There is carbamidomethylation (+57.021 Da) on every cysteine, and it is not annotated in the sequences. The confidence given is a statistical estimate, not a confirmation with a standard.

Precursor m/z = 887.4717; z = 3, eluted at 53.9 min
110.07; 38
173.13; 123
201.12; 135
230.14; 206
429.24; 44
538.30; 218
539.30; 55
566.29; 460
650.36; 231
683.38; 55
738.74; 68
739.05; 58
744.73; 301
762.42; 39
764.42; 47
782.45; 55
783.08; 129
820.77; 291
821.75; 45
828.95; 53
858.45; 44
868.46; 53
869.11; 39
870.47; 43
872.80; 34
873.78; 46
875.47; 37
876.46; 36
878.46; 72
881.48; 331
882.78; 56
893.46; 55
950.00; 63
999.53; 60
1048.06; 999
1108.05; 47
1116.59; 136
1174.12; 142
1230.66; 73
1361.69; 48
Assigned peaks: 230.14 (y4++); 650.36 (y12++); 764.42 (y14++); 893.46 (y16++); 950.00 (y17++); 999.53 (y18++); 1048.06 (y19++); 1116.59 (y20++); 1174.12 (y21++); 783.08 (y21+++); 1230.66 (y22++); 820.77 (y22+++); 201.12 (b2); 429.24 (b4); 566.29 (b5); 762.42 (b7); 1361.69 (b12); 173.13 (a2); 538.30 (a5); 881.48 (precursor-H2O+++); 110.07 (Imm-H)
Match: SLLDHPVLEELDLSQNLIGDRGAR
Probability correct: 0.90
Mods: none
Molecular formula: C114H190N34O39
Theoretical neutral mass: 2659.3929 Da
Error: +0.1 ppm
Intensity explained: 76%
Measured neutral mass: 2659.393 Da
Residues the ladder does not order: S1-L2, L11-D12, L13-D20, R21-R24

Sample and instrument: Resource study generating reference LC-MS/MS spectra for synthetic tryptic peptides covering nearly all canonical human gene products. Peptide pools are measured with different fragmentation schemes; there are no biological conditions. Experimental condition: run type: standard. Fragment ions were generated by HCD. These are synthetic peptides, not a digest.